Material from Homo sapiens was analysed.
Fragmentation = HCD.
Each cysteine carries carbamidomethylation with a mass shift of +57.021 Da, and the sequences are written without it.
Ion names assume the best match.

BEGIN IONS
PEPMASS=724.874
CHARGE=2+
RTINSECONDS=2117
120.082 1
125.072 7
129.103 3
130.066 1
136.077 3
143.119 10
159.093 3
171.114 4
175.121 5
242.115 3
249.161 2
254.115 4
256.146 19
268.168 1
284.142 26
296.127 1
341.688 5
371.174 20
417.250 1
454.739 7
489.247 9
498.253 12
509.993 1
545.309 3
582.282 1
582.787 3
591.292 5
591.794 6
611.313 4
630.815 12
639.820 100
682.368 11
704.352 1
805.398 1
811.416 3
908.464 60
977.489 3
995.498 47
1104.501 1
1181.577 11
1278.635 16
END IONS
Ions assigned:
175.121 y1 +R
417.250 y3 +LQ(deam)
545.309 y4 +Q
682.368 y5 +H
811.416 y6 +E
908.464 y7 +P
454.739 y7 2+
995.498 y8 +S
498.253 y8 2+
1181.577 y9 +W
591.292 y9 2+
1278.635 y10 +P
639.820 y10 2+
171.114 b2 +AV
268.168 b3 +P
977.489 y8-H2O
489.247 y8-H2O 2+
630.815 y10-H2O 2+
143.119 a2
256.146 internal-PW-CO
284.142 internal-PW
371.174 internal-PWS
159.093 imm W
591.794 y9 2+ isotope
Interpretation: AVPWSPEHQLQ(deam)R - fairly high, 95%
Modified residues: deamidation on Q11
Molecular formula: C65H97N19O19
Matched intensity: 90%
Bond coverage: 9 of 11
Source protein: Amine oxidase [copper-containing] 3 (AOC3, Q16853)
Protein positions: 550-561
Protein's organism: Homo sapiens
Order not shown by the fragments: A1-V2, L10-Q11